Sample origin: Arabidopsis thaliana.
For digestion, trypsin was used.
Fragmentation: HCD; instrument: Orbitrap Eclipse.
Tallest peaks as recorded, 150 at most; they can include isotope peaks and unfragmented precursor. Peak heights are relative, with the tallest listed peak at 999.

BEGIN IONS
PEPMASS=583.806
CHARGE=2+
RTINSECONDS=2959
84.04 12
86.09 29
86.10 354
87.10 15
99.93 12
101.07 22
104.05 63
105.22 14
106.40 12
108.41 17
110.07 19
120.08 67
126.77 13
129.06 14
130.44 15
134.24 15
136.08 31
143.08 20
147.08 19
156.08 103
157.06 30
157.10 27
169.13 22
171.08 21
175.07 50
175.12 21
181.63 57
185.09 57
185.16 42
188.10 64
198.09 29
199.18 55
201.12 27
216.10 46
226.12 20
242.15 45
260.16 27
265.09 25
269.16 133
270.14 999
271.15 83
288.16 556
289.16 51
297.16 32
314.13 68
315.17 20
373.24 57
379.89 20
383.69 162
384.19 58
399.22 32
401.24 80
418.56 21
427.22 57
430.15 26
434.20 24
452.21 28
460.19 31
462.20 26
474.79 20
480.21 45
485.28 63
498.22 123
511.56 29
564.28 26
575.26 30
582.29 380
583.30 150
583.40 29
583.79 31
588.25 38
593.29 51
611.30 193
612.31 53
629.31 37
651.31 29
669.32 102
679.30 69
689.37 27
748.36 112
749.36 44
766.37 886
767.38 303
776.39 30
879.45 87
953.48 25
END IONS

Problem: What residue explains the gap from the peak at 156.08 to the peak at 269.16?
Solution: Difference 113.08, in line with leucine or isoleucine (L/I) (residue mass 113.08).

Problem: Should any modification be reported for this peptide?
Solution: None to report.

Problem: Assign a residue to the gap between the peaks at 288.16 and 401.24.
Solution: The distance between the peaks is 113.08, which fits the residue mass of leucine or isoleucine (L/I), 113.08.

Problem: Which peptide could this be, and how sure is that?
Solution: SSLLPSPTDLH [0.99]

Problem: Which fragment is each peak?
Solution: 86.10 [imm L/I] | 87.10 [imm L/I+i] | 110.07 [imm H] | 147.08 [a2] | 156.08 [y1] | 157.06 [b2-H2O] | 157.10 [internal PS-CO] | 175.07 [b2] | 185.09 [internal PS] | 201.12 [internal SL] | 260.16 [a3] | 269.16 [y2] | 270.14 [b3-H2O] | 271.15 [b3-H2O+i] | 288.16 [b3] | 289.16 [b3+i] | 314.13 [internal PTD] | 373.24 [a4] | 383.69 [y7^2] | 384.19 [y7^2+i] | 401.24 [b4] | 427.22 [internal PTDL] | 498.22 [internal PSPTD] | 564.28 [y5-H2O] | 611.30 [internal PSPTDL] | 612.31 [internal PSPTDL+i] | 651.31 [y6-H2O] | 669.32 [y6] | 748.36 [y7-H2O] | 749.36 [y7-H2O+i] | 766.37 [y7] | 767.38 [y7+i] | 879.45 [y8]